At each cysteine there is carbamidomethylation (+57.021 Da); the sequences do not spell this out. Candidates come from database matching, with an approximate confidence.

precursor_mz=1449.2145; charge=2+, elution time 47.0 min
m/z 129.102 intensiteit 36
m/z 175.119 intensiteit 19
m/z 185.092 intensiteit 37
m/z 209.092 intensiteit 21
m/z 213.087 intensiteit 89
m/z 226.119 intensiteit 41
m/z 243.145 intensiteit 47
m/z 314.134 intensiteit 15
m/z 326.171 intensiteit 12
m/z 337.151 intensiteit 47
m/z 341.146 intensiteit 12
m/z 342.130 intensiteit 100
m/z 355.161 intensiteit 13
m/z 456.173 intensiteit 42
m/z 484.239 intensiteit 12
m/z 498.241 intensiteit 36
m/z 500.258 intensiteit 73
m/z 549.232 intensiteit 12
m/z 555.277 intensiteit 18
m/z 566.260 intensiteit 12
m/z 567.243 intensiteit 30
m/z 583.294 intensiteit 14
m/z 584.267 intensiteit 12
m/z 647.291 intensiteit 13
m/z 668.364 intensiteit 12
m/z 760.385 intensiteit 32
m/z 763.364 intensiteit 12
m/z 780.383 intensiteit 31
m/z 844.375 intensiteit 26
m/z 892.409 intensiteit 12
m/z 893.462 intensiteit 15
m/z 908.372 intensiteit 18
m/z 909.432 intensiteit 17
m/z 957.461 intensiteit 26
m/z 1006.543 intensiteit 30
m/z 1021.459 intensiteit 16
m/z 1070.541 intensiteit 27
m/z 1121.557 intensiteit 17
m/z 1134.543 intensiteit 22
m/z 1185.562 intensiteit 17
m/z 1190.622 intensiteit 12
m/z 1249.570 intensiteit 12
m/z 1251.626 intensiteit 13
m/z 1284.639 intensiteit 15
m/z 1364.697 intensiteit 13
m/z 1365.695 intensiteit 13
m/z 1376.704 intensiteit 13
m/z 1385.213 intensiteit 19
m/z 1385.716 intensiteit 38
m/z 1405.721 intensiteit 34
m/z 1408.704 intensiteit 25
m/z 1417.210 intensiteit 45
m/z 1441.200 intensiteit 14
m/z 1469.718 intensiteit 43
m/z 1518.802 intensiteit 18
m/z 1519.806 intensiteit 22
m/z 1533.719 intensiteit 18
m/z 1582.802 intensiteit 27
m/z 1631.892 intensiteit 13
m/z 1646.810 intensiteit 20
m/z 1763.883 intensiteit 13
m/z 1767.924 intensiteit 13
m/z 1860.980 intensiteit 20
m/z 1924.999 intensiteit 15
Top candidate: DAENKPVEGTPILGQVDILNM[+15.9949]M[+15.9949]PNNR
Confidence in the match: highly likely
Elemental formula: C121H201N35O43S2 | Theoretical neutral mass: 2896.4059 Da | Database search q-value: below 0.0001 | Protein match: Peptidase (CUB97_05920, A0A2M8M9C2) | Position in protein: 432-457 | Order not shown by the fragments: D1-I12, G14-V16, N20-M21, P23-N25
Fragment ions: 175.119 y1; 500.258 y4; 583.294 y5-CH4SO; 647.291 y5; 844.375 y7-CH4SO; 908.372 y7; 957.461 y8-CH4SO; 1021.459 y8; 1070.541 y9-CH4SO; 1134.543 y9; 1249.570 y10; 1251.626 b12; 1284.639 y11-CH4SO; 1364.697 b13; 1365.695 b13 13C; 1417.210 p-CH4SO++; 1469.718 y13-CH4SO; 1533.719 y13; 1582.802 y14-CH4SO; 1646.810 y14; 1763.883 b17

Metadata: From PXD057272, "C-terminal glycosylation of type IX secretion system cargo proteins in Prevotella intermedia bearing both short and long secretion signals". The sample was taken from Prevotella intermedia ATCC 25611 = DSM 20706. Conditions of this sample: strain: ATCC 25611; medium: brain-heart infusion and tryptic soy broth with hemin, vitamin K and cysteine; time: 24 h growth. Proteins were subjected to digestion with trypsin. Data were collected on Orbitrap Fusion Lumos.